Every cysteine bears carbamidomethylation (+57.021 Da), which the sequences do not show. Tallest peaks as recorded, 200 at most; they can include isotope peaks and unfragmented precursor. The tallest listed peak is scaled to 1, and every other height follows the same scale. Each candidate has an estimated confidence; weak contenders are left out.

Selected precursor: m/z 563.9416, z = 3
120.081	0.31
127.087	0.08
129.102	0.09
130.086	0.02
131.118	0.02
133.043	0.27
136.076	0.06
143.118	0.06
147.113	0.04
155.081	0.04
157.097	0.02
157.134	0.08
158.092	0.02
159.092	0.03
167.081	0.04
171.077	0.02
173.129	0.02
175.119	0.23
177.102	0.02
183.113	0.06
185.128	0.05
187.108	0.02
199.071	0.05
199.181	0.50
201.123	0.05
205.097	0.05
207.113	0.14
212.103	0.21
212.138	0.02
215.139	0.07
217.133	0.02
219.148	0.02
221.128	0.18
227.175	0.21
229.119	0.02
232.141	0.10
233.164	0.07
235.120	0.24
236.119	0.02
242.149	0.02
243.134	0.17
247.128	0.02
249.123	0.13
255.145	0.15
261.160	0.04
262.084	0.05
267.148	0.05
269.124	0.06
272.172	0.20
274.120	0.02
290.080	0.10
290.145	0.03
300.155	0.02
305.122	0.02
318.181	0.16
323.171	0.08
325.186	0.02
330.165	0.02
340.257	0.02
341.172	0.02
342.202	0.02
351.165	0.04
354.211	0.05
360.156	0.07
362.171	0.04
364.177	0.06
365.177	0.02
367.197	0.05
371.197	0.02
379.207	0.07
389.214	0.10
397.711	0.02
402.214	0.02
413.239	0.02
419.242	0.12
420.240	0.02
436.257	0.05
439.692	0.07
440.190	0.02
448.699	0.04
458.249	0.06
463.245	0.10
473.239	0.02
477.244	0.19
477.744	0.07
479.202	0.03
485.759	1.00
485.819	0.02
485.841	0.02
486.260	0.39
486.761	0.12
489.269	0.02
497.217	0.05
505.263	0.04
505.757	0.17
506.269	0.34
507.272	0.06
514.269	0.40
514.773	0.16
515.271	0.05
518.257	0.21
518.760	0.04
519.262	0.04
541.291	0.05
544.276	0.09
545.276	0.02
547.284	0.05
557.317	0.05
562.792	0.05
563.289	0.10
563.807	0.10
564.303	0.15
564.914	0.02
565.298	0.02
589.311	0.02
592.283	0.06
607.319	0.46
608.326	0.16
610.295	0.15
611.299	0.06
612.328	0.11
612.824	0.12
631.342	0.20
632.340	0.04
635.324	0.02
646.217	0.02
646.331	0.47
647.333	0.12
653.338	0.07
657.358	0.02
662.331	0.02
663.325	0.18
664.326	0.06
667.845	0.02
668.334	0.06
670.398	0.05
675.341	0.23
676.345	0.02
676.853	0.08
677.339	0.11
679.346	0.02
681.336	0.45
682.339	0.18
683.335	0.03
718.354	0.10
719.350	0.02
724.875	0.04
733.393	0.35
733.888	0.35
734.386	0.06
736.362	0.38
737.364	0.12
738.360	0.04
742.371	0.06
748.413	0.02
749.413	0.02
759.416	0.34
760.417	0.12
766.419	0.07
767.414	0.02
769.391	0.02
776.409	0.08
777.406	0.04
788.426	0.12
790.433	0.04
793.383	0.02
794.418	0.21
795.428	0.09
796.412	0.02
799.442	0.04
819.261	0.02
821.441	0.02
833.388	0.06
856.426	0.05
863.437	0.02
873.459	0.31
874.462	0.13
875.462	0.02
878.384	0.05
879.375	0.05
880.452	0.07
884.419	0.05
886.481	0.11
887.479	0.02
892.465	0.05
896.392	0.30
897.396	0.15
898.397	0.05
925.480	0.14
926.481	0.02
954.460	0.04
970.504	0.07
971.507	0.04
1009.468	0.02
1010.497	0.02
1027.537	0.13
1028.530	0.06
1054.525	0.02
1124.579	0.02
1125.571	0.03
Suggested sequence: HPFDLALCETSFPR 99%
Molecular formula: C76H112N20O22S
Bonds covered: 12 of 13
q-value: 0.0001
Species: Psylliodes chrysocephalus
Neutral mass: 1688.803 Da
Order taken from the database: F3-D4
What each peak is: 120.081 -> F immonium, 133.043 -> C(cam) immonium, 158.092 -> y1-17, 175.119 -> y1, 235.120 -> b2, 255.145 -> y2-17, 272.172 -> y2, 300.155 -> int DLA, 341.172 -> b6(2+), 360.156 -> int PFD, 364.177 -> b3-18, 365.177 -> b3-18 M+1, 397.711 -> b7(2+), 402.214 -> y3-17, 413.239 -> int DLAL, 419.242 -> y3, 439.692 -> y7-18(2+), 440.190 -> y7-18(2+) M+1, 448.699 -> y7(2+), 473.239 -> int PFDL, 479.202 -> b4-18, 497.217 -> b4, 506.269 -> y4, 507.272 -> y4 M+1, 518.257 -> y13(3+), 544.276 -> int PFDLA, 545.276 -> int PFDLA M+1, 589.311 -> y5-18, 592.283 -> b5-18, 607.319 -> y5, 608.326 -> y5 M+1, 610.295 -> b5, 611.299 -> b5 M+1, 653.338 -> a6, 657.358 -> int PFDLAL, 663.325 -> b6-18, 664.326 -> b6-18 M+1, 681.336 -> b6, 682.339 -> b6 M+1, 718.354 -> y6-18, 736.362 -> y6, 737.364 -> y6 M+1, 776.409 -> b7-18, 777.406 -> b7-18 M+1, 794.418 -> b7, 795.428 -> b7 M+1, 878.384 -> y7-18, 879.375 -> y7-17, 896.392 -> y7, 897.396 -> y7 M+1, 898.397 -> y7 M+2, 1009.468 -> y8
Likely co-fragmented peptide: GAISEIVPWR, charge 2, m/z 564.31; its peaks: 242.149 -> b3, 458.249 -> y3, 557.317 -> y4, 799.442 -> y6, 886.481 -> y7

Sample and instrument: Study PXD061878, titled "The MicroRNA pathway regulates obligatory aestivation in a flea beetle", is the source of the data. The sample is from Psylliodes chrysocephalus. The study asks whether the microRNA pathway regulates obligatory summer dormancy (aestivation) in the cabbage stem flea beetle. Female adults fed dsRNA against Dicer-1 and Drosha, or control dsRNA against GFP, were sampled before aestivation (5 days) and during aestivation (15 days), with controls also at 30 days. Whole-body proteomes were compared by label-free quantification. Sample details: material: whole body, adult females (pool of 4). The protein sample was treated with trypsin for digestion. Instrument used: Q Exactive. Fragmentation used: HCD.